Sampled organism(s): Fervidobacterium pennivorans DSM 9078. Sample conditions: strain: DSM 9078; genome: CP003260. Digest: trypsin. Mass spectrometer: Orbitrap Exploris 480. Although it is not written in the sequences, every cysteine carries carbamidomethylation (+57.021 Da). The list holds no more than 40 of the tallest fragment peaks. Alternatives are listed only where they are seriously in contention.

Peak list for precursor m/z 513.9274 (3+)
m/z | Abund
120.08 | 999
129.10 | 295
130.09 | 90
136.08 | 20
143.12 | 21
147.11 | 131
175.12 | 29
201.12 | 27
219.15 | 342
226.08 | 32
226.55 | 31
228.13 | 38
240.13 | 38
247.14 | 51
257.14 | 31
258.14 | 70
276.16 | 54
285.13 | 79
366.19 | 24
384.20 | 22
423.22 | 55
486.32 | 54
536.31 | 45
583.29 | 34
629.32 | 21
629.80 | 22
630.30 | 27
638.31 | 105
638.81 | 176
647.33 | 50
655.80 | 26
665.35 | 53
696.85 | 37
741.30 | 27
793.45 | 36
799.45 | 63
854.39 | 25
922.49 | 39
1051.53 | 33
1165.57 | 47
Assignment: FVQNEEKELFEK [near certain, 99%]
Modifications: none
Elemental formula: C70H106N16O23
Intensity explained: 80%
Cleavages seen: 11 of 11
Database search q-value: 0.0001
Protein: Glycine--tRNA ligase beta subunit (glyS, H9UCQ5)
Residues: 582-593
Neutral mass: 1538.760 Da
Residues whose order the peaks leave open: none
Assignments: immonium F = 120.08; y1-H2O = 129.10; y1-NH3 = 130.09; y1 = 147.11; a2 = 219.15; int. VQ = 228.13; b2 = 247.14; y2-H2O = 258.14; y2 = 276.16; y3 = 423.22; y4 = 536.31; y9²⁺ = 583.29; y10-H2O²⁺ = 638.31; y10-NH3²⁺ = 638.81; y5 = 665.35; y11²⁺ = 696.85; y6 = 793.45; y7 = 922.49; y8 = 1051.53; y9 = 1165.57